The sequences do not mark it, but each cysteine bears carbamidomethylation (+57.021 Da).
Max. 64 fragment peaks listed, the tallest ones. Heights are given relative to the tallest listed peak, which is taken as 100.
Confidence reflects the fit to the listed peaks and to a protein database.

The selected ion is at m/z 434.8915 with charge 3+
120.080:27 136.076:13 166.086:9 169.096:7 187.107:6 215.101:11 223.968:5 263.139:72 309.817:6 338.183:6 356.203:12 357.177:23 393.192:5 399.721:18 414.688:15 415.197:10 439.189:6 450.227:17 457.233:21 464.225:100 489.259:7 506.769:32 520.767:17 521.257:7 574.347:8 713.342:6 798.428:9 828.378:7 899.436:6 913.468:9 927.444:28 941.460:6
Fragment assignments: 166.086 is y1 | 263.139 is y2 | 215.101 is b2 | 439.189 is b4 | 927.444 is b8 | 464.225 is b8 2+ | 520.767 is b9 2+ | 187.107 is a2 | 489.259 is FRQG internal | 120.080 is imm F
Candidates:
1. VDSHFRQGIPF (prob. 0.99)
Mods: none
Chemical formula: C60H87N17O16
Calculated mass: 1301.6517 Da
Bond coverage: 5 of 10
Neutral mass: 1301.653 Da
Stretches of unproven order: V1-D2, S3-H4, F5-G8

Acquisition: In terms of species, the sample is from Homo sapiens. Sample conditions: material: L-PRF conditioned medium; extract: conditioned medium, 3 kDa ultrafiltration. Protein digestion was performed with trypsin. The mass spectrometer used was LTQ Orbitrap Elite, with HCD as the fragmentation method.